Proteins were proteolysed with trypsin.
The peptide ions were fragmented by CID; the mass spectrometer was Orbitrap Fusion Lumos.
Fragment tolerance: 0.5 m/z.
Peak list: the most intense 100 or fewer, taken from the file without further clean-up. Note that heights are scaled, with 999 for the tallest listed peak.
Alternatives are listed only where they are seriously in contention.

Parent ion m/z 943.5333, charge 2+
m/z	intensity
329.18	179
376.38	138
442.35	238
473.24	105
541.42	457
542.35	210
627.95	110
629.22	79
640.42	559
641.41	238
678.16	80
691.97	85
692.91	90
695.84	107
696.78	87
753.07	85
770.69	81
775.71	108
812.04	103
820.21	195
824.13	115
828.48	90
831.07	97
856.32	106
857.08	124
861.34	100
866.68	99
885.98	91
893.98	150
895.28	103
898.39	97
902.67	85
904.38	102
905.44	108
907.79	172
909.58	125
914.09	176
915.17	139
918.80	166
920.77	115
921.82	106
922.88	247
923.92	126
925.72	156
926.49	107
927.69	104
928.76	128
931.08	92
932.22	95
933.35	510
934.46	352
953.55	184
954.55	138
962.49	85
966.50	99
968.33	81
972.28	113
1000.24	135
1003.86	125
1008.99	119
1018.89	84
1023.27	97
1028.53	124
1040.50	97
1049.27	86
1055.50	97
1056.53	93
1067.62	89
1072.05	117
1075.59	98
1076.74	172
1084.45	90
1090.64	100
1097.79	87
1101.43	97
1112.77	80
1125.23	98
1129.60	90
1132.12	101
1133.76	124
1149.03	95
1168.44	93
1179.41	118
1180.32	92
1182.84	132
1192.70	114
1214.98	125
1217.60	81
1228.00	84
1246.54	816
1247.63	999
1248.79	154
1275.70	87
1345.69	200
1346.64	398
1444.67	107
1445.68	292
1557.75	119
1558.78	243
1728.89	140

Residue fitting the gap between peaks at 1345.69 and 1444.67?
Peak-to-peak difference 98.98; matches valine (V), residue mass 99.07.

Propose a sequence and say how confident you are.
(+229.16)-VLVVPTDGSPWLSMR
Confidence in the match: 98%

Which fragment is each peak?
329.18 (b1), 442.35 (b2), 541.42 (b3), 542.35 (b3 13C), 640.42 (b4), 641.41 (b4 13C), 933.35 (y8), 953.55 (b7), 954.55 (b7 13C), 1246.54 (y11), 1345.69 (y12), 1444.67 (y13), 1557.75 (y14)

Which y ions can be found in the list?
y8, y11, y12, y13 and y14.

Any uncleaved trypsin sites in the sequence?
There are none.

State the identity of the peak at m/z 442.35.
m/z 442.35 is b2: the first 2 residues (VL), charge 1+.